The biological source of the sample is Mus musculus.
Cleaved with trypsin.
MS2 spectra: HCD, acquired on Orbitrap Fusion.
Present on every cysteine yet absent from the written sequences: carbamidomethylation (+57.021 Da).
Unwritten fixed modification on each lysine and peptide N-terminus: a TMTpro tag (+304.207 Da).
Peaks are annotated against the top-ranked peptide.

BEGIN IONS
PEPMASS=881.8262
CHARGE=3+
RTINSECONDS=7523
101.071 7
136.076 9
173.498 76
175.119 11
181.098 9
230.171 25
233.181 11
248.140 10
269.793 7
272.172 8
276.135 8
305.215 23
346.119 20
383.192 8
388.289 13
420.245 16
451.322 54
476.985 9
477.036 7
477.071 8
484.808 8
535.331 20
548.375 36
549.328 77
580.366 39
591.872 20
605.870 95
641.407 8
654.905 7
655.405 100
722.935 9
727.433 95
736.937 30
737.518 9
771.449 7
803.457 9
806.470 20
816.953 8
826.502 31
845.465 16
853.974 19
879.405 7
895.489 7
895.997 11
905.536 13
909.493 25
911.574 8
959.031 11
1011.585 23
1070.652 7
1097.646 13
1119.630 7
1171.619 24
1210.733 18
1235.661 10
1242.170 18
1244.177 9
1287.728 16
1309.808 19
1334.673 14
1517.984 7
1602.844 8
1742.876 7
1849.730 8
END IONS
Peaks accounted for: imm. Q 101.07, imm. Y 136.08, tag ion 305.22, internal CGQ 346.12, y1 451.32, b4^2+ 484.81, b5^2+ 549.33, y2 580.37, b6^2+ 605.87, b7^2+ 655.41, y3 727.43, b8^2+ 736.94, b1 737.52, b9^2+ 816.95, y4 826.50, b10^2+ 845.47, b11^2+ 909.49, b12^2+ 959.03, y6 1011.59, b5 1097.65, y7 1171.62, b6 1210.73, b7 1309.81, y8 1334.67
Top candidate: KSSGEIVYCGQVFEK (99%)
Intensity explained: 60%
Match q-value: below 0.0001
Source protein: Large ribosomal subunit protein eL20 (Rpl18a, P62717)
Taxon: Mus musculus
Measured neutral mass: 2642.457 Da
Order not shown by the fragments: S2-G4